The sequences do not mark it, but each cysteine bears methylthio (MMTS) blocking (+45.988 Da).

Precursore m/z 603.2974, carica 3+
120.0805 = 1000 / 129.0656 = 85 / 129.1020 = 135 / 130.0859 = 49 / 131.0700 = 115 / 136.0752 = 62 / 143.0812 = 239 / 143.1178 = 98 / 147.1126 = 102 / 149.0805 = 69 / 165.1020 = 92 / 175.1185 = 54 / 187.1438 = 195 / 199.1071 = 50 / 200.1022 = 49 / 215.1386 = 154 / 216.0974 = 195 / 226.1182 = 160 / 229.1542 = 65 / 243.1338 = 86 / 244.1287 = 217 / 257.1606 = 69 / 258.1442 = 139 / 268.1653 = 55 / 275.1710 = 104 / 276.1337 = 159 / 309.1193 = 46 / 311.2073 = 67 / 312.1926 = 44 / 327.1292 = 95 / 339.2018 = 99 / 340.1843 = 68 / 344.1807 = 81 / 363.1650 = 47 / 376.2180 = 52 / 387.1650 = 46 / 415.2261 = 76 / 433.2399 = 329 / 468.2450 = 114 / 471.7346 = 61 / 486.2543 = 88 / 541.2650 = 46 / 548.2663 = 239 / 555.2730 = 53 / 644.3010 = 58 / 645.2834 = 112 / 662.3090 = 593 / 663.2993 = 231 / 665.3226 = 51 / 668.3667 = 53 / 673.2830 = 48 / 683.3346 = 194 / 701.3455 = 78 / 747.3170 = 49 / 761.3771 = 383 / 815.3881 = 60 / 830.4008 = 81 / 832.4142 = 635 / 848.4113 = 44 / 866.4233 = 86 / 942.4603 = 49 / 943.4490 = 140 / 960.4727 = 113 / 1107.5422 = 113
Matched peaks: 147.1126 (y1 +K); 275.1710 (y2 +Q); 376.2180 (y3 +T); 433.2399 (y4 +G); 548.2663 (y5 +D); 662.3090 (y6 +N); 761.3771 (y7 +V); 832.4142 (y8 +A); 960.4727 (y9 +Q); 1107.5422 (y10 +F); 143.0812 (b2 +AA); 244.1287 (b3 +T); 486.2543 (b5 +LE); 701.3455 (b7 +SQ); 848.4113 (b8 +F); 129.1020 (y1-H2O); 130.0859 (y1-NH3); 257.1606 (y2-H2O); 258.1442 (y2-NH3); 415.2261 (y4-H2O); 644.3010 (y6-H2O); 645.2834 (y6-NH3); 815.3881 (y8-NH3); 942.4603 (y9-H2O); 943.4490 (y9-NH3); 471.7346 (y9-H2O++); 226.1182 (b3-H2O); 339.2018 (b4-H2O); 468.2450 (b5-H2O); 555.2730 (b6-H2O); 683.3346 (b7-H2O); 830.4008 (b8-H2O); 187.1438 (internal TL-CO); 200.1022 (internal QA); 215.1386 (internal TL); 216.0974 (internal SQ); 243.1338 (internal LE); 276.1337 (internal QF); 344.1807 (internal TLE); 363.1650 (internal SQF); 120.0805 (imm F)
Peptide matches:
- AATLESQFQAVNDGTQK	0.99
Modified residues: none
Mass error: -2.5 ppm
Bonds covered: 13 of 16
Observed mass: 1806.870 Da
Order taken from the database: L4-E5, S6-Q7

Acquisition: The origin of the sample is Marchantia polymorpha. Enzymatic digestion was performed using trypsin. Fragmentation by HCD; spectra measured on Orbitrap Exploris 480.